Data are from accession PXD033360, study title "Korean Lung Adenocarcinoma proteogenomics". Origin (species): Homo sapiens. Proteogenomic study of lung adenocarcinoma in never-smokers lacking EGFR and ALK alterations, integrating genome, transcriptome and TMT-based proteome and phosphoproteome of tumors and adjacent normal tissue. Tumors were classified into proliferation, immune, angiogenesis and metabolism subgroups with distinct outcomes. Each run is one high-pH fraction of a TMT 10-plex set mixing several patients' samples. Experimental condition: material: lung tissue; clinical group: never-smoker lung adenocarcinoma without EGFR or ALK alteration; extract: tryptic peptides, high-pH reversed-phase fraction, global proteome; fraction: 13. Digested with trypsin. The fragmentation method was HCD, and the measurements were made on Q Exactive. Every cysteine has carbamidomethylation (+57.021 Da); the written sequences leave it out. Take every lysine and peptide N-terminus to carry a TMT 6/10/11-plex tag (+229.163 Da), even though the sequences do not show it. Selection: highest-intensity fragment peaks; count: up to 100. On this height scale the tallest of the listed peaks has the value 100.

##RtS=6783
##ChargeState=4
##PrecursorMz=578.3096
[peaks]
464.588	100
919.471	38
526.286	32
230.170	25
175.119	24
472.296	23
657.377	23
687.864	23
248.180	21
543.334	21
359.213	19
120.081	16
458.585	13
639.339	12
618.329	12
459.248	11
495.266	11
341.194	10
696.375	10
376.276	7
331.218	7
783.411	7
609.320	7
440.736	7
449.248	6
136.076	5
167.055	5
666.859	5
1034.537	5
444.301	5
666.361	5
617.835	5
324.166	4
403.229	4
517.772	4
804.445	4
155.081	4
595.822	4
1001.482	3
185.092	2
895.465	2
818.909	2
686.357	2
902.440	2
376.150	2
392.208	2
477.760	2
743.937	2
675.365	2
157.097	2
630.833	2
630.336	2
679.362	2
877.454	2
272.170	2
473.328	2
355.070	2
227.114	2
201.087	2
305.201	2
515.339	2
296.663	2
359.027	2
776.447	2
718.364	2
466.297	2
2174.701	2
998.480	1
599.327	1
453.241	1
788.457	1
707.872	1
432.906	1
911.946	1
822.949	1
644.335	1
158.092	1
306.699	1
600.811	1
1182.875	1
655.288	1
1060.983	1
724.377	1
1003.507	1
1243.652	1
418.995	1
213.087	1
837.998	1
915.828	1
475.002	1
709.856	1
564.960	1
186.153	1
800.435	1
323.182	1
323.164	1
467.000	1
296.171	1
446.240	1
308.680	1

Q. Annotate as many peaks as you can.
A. y1 175.119, y3 403.229, y5^2 308.680, y7 800.435, y8^2 449.248, y9^2 477.760, y10^2 526.286, y13^2 696.375, y13^3 464.588, b1 359.213, b2 472.296, b3 543.334, b4 657.377, b5 804.445, b6 919.471, b9^2 630.336, y1-NH3 158.092, y5-NH3 599.327, y6-NH3 686.357, y7-NH3 783.411, y7-NH3^2 392.208, y8-NH3^2 440.736, y10-NH3 1034.537, y10-NH3^2 517.772, y11-NH3^2 595.822, y12-NH3^2 639.339, y13-NH3^2 687.864, y15-NH3^2 818.909, b6-NH3 902.440, a1 331.218, a2 444.301, a3 515.339, a5 776.447, internal-PG 155.081, internal-PS-CO 157.097, internal-PS 185.092, internal-DP 213.087, internal-PSR-H2O 323.182, internal-PSR 341.194, internal-LANF 446.240, internal-PSRPG 495.266, immonium F 120.081, intact tag 230.170, b9^2 iso1 630.833

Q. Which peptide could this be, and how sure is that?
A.
1. ELANFDPSRPGPPSGRVER 99%

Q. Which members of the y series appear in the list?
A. y1, y3, y5, y7, y8, y9, y10 and y13.

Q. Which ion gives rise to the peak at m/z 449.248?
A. Identity of m/z 449.248: y8^2 - the last 8 residues (PPSGRVER), charge 2+.

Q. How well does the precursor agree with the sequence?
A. The theoretical value, m/z 578.3093, yields a relative error of +0.6 ppm.

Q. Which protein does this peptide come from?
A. Lipolysis-stimulated lipoprotein receptor (LSR, Q86X29), residues 411 to 429.